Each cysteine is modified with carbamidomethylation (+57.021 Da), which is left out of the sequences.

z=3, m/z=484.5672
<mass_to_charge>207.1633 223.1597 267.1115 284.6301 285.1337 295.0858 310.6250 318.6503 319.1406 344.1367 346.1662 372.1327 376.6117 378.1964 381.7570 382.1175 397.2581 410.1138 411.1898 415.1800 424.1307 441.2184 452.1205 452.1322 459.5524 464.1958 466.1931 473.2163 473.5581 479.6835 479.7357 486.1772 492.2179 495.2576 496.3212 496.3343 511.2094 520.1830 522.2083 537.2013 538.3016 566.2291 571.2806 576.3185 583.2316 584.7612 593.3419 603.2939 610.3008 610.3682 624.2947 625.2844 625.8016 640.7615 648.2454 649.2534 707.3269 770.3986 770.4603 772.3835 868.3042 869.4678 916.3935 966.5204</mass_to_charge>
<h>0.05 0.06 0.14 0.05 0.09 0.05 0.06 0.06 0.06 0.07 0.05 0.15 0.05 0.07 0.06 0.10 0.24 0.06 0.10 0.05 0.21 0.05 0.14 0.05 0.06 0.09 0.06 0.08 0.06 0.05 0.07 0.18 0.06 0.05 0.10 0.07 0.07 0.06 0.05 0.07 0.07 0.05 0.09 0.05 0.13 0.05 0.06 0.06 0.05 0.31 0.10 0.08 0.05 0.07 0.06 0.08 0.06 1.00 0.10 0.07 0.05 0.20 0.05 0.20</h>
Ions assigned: int PNC 372.1327 | y3 397.2581 | int VCNV 473.2163 | b4 486.1772 | y4 496.3212 | int CNVH 511.2094 | b5 583.2316 | y5-NH3 593.3419 | y5 610.3682 | int PVCNVH 707.3269 | y6 770.3986 | y7 869.4678 | y8 966.5204
Interpretation: NPNCPVCNVHLK
Reliability: confident
Molecular formula: C60H98N20O18S2 | Calculated monoisotopic mass: 1450.6809 Da | Error: -0.8 ppm | Backbone bonds with an ion: 6 of 11 | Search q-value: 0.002 | Measured neutral mass: 1450.680 Da

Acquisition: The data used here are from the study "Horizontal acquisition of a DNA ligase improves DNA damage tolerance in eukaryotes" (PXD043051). The sample analysed here came from Adineta vaga. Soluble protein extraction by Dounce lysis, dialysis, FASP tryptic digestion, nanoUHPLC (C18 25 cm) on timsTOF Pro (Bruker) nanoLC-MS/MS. Recorded for this sample: material: whole animal soluble protein extract. The peptides come from proteins digested with trypsin. Instrument | timsTOF Pro.